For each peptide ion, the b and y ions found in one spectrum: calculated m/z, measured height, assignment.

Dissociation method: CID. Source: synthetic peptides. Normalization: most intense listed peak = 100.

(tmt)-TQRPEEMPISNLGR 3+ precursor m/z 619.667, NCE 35
175.119=2 "y1"
232.140=1 "y2"
273.653=1 "y5++"
308.192=13 "b3++"
331.218=4 "b1"
345.224=11 "y3"
356.719=4 "b4++"
378.722=11 "y7++"
421.240=25 "b5++"
444.242=1 "y8++"
459.267=10 "y4"
485.761=35 "b6++"
546.299=24 "y5"
551.282=25 "b7++"
573.285=9 "y10++"
599.808=17 "b8++"
656.350=23 "b9++"
659.383=10 "y6"
699.862=19 "y12++"
712.430=1 "b4"
756.436=100 "y7"
763.891=4 "y13++"
813.430=18 "b12++"
841.473=4 "b5"
841.940=35 "b13++"
887.477=23 "y8"
970.516=3 "b6"
1016.519=9 "y9"
1101.556=3 "b7"
1242.615=10 "y11"

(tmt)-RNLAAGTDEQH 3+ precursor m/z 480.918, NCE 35
156.077=8 "y1"
284.135=2 "y2"
342.721=1 "b4++"
378.240=2 "b5++"
413.178=2 "y3"
457.274=2 "b7++"
514.788=46 "b8++"
579.309=45 "b9++"
629.253=13 "y5"
643.339=100 "b10++"

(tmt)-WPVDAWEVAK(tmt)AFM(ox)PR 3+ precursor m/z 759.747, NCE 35
416.250=30 "b1"
582.842=10 "y8++"
727.398=50 "b4"
775.921=40 "y11++"
798.435=10 "b5"
820.964=20 "b10++"
856.482=20 "b11++"
930.016=30 "b12++"
931.495=100 "y14++"
1003.534=20 "b13++"

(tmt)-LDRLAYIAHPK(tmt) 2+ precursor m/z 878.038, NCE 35
343.254=1 "b1"
376.276=13 "y1"
458.281=9 "b2"
473.328=100 "y2"
573.348=4 "b8++"
610.387=11 "y3"
614.382=3 "b3"
641.877=6 "b9++"
649.401=45 "y9++"
681.424=8 "y4"
690.404=4 "b10++"
706.914=3 "y10++"
727.466=2 "b4"
794.509=6 "y5"
798.503=9 "b5"
957.572=5 "y6"
961.567=6 "b6"
1028.609=4 "y7"
1074.651=11 "b7"
1141.693=5 "y8"
1145.688=20 "b8"
1282.747=92 "b9"
1297.794=9 "y9"
1379.800=3 "b10"
1412.821=1 "y10"

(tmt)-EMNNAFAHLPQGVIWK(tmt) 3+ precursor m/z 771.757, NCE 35
359.213=2 "b1"
376.276=7 "y1"
528.824=20 "y7++"
562.355=19 "y2"
572.774=82 "b8++"
585.366=6 "y8++"
629.316=87 "b9++"
653.895=3 "y9++"
675.439=17 "y3"
677.842=2 "b10++"
689.414=2 "y10++"
718.339=2 "b4"
741.872=8 "b11++"
789.376=6 "b5"
819.917=8 "b13++"
831.529=11 "y5"
876.459=15 "b14++"
936.445=8 "b6"
959.588=2 "y6"
969.498=5 "b15++"
1007.482=32 "b7"
1056.640=100 "y7"
1144.541=7 "b8"
1169.724=5 "y8"
1257.625=12 "b9"

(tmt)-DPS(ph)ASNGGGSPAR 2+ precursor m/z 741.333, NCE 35
246.156=3 "y2"
272.646=4 "y6++"
301.156=15 "y7++"
343.209=7 "y3"
345.197=53 "b1"
401.694=3 "y9++"
430.241=3 "y4"
442.250=35 "b2"
487.262=100 "y5"
520.711=5 "y11++"
544.284=5 "y6"
569.238=3 "y12++"
601.305=24 "y7"
609.248=3 "b3"
680.285=4 "b4"
715.348=5 "y8"
767.317=1 "b5"
802.380=6 "y9"
873.417=10 "y10"
881.360=2 "b6"
995.403=2 "b8"
1040.416=32 "y11"
1137.468=20 "y12"
1139.457=1 "b10"
1307.547=4 "b12"

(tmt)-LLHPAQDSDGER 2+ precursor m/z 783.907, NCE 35
343.254=32 "b1"
361.183=49 "y3"
445.276=1 "b6++"
456.338=48 "b2"
476.210=1 "y4"
502.790=3 "b7++"
546.306=2 "b8++"
556.242=2 "y10++"
563.242=50 "y5"
593.397=59 "b3"
603.819=4 "b9++"
612.784=1 "y11++"
632.330=2 "b10++"
678.269=5 "y6"
690.450=2 "b4"
696.852=5 "b11++"
761.487=8 "b5"
806.328=2 "y7"
877.365=7 "y8"
889.546=4 "b6"
974.417=100 "y9"
1004.573=50 "b7"
1111.476=40 "y10"
1206.632=49 "b9"
1224.560=20 "y11"
1392.696=9 "b11"

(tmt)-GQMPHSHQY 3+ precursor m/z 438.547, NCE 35
182.081=15 "y1"
267.619=2 "y4++"
310.140=14 "y2"
336.148=4 "y5++"
384.675=59 "y6++"
390.705=16 "b5++"
415.250=21 "b2"
434.221=4 "b6++"
447.199=3 "y3"
502.750=100 "b7++"
514.224=2 "y8++"
534.231=13 "y4"
546.291=12 "b3"
566.780=39 "b8++"
643.344=2 "b4"
671.290=3 "y5"
768.342=4 "y6"
780.402=3 "b5"
867.434=2 "b6"

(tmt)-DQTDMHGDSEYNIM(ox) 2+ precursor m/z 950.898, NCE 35
345.197=2 "b1"
393.180=1 "y3"
473.256=1 "b2"
556.244=3 "y4"
565.243=3 "b8++"
574.303=2 "b3"
608.759=2 "b9++"
664.250=6 "y11++"
673.280=12 "b10++"
689.330=30 "b4"
754.812=17 "b11++"
772.318=1 "y6"
778.803=3 "y13++"
811.833=100 "b12++"
820.371=10 "b5"
868.375=58 "b13++"
887.345=83 "y7"
957.430=7 "b6"
1014.451=3 "b7"
1081.426=4 "y9"
1129.478=12 "b8"
1212.466=7 "y10"
1216.510=2 "b9"
1327.493=1 "y11"
1345.553=7 "b10"
1508.616=5 "b11"
1622.659=2 "b12"